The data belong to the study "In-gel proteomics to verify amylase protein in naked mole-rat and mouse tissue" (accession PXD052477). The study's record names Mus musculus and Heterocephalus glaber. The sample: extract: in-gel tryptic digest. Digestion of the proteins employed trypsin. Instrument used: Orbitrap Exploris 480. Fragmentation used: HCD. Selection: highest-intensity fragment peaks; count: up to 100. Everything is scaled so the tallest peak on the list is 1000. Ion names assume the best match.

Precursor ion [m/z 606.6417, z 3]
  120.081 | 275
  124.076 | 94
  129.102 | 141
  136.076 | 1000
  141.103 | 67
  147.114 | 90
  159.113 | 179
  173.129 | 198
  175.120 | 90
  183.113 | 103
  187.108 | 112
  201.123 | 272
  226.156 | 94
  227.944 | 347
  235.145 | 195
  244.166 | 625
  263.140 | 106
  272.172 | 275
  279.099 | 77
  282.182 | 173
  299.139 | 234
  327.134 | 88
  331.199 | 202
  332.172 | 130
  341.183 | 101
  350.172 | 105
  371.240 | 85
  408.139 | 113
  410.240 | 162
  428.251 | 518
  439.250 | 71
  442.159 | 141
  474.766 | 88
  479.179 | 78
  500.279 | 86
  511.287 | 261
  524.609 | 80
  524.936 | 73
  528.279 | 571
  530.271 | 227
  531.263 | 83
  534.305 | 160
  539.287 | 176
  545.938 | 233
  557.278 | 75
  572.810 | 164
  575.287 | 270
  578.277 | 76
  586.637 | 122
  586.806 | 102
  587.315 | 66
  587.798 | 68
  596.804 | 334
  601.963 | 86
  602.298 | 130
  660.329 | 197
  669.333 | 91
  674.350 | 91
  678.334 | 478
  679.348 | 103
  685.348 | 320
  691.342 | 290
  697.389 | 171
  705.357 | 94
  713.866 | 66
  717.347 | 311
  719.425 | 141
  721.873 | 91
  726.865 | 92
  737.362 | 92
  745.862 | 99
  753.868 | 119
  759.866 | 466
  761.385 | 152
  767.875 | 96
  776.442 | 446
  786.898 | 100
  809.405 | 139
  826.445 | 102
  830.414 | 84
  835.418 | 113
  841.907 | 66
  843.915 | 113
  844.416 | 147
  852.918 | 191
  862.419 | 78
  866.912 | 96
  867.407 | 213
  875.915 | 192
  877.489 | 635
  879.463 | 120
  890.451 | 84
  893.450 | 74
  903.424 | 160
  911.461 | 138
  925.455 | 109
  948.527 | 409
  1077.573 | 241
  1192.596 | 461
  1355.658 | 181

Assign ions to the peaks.
immonium Y (136.08), a2 (173.13), y1 (175.12), b2-H2O (183.11), b2 (201.12), y2 (272.17), b3-H2O (282.18), internal SVY (350.17), y3 (371.24), internal YN[Deamidated]E (408.14), y8++ (439.25), internal YYN[Deamidated] (442.16), y9++ (474.77), internal YN[Deamidated]EA (479.18), y4 (534.31), y10++ (539.29), y11-H2O++ (587.80), y11++ (596.80), y12-H2O++ (669.33), y12++ (678.33), y6 (719.43), y13++ (759.87), y7 (776.44), y14++ (809.41), y15-H2O++ (843.92), y15-H2O++ iso1 (844.42), y15++ (852.92), y8 (877.49), y9 (948.53), y10 (1077.57), y11 (1192.60), y12 (1355.66)

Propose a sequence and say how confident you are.
1) ISVYYN[Deamidated]EATGGKYVPR, firm, 99%

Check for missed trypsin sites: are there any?
1, C-terminal to K12.

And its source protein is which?
Tubulin beta-5 chain (Tubb5, P99024, Mus musculus), residues 47 to 62; number of other genes with the same peptide: 2.